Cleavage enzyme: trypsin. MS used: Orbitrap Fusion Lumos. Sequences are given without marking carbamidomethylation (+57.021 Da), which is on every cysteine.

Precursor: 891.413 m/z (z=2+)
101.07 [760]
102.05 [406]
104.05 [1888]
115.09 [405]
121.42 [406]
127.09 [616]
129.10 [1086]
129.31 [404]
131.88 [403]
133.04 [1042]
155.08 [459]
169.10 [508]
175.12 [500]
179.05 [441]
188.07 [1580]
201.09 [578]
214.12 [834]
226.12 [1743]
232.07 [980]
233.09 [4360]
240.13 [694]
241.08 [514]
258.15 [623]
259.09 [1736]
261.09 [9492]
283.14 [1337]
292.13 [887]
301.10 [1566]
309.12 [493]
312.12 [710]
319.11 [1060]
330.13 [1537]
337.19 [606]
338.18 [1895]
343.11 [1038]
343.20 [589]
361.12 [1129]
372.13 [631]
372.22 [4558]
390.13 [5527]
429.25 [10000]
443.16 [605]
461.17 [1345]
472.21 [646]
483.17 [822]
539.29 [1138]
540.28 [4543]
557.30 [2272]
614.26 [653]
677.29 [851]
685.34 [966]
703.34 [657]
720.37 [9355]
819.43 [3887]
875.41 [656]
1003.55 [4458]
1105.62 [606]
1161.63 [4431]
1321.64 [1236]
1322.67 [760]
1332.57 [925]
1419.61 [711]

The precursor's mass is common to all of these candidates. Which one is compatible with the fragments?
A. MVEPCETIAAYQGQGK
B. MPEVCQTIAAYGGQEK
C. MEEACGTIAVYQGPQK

The peptide is MEEACGTIAVYQGPQK (C).

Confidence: 0.99
Annotated peaks: y3 372.22, y4 429.25, y5 557.30, y6 720.37, y7 819.43, y9 1003.55, y11 1161.63, y12 1321.64, b2 261.09, b3 390.13, b4 461.17, y1-18 129.10, y2-17 258.15, y5-17 540.28, y6-17 703.34, b3-18 372.13, b4-18 443.16, a2 233.09, int. GP-28 127.09, int. GP 155.08, int. EA 201.09, int. PQ 226.12, int. AC 232.07, int. EE-18 241.08, int. EE 259.09, int. QGP 283.14, int. CGT-18 301.10, int. EEA-18 312.12, int. CGT 319.11, int. EEA 330.13, int. EAC-18 343.11, int. GTIA 343.20, int. EAC 361.12, imm. Q 101.07, imm. E 102.05, imm. M 104.05, imm. C(cam) 133.04